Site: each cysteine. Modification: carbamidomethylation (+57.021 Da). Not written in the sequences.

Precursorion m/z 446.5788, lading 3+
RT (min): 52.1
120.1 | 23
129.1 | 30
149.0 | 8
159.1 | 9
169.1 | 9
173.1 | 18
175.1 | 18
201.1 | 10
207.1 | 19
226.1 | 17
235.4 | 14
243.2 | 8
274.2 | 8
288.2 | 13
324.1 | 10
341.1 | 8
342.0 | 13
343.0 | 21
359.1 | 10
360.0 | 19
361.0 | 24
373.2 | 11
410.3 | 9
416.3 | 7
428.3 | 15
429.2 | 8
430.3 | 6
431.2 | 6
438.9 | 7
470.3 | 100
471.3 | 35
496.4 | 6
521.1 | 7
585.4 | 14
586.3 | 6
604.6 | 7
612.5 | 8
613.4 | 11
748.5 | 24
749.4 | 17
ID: LSFNKYDPVVR, 99%
Mods: none; Monoisotopic mass: 1336.7139 Da; Error: +0.5 ppm; Share of listed intensity explained: 45%; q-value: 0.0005; From protein: 50S ribosomal protein L33 (rpmG, A0ABU5LR36); Residues: 34-44; Stretches of unproven order: L1-S2, F3-N4
Annotation:
120.1 | 23 <imm(F)>
129.1 | 30 <unknown>
149.0 | 8 <unknown>
159.1 | 9 <unknown>
169.1 | 9 <unknown>
173.1 | 18 <a2>
175.1 | 18 <y1>
201.1 | 10 <b2>
207.1 | 19 <unknown>
226.1 | 17 <unknown>
235.4 | 14 <unknown>
243.2 | 8 <unknown>
274.2 | 8 <y2>
288.2 | 13 <unknown>
324.1 | 10 <unknown>
341.1 | 8 <unknown>
342.0 | 13 <unknown>
343.0 | 21 <unknown>
359.1 | 10 <unknown>
360.0 | 19 <unknown>
361.0 | 24 <unknown>
373.2 | 11 <y3>
410.3 | 9 <unknown>
416.3 | 7 <unknown>
428.3 | 15 <unknown>
429.2 | 8 <unknown>
430.3 | 6 <unknown>
431.2 | 6 <unknown>
438.9 | 7 <y7(2+)>
470.3 | 100 <y4>
471.3 | 35 <y4 isotope>
496.4 | 6 <unknown>
521.1 | 7 <unknown>
585.4 | 14 <y5>
586.3 | 6 <y5 isotope>
604.6 | 7 <unknown>
612.5 | 8 <unknown>
613.4 | 11 <unknown>
748.5 | 24 <y6>
749.4 | 17 <unknown>

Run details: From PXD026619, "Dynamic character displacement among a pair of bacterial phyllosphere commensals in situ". The study's record names Rhizobium sp. Leaf68 and Sphingomonas sp. Leaf257. The proteins underwent trypsin digestion. The instrument was Orbitrap Fusion, and the fragmentation method was HCD. Low-resolution MS/MS; allow 0.5 m/z on fragment masses.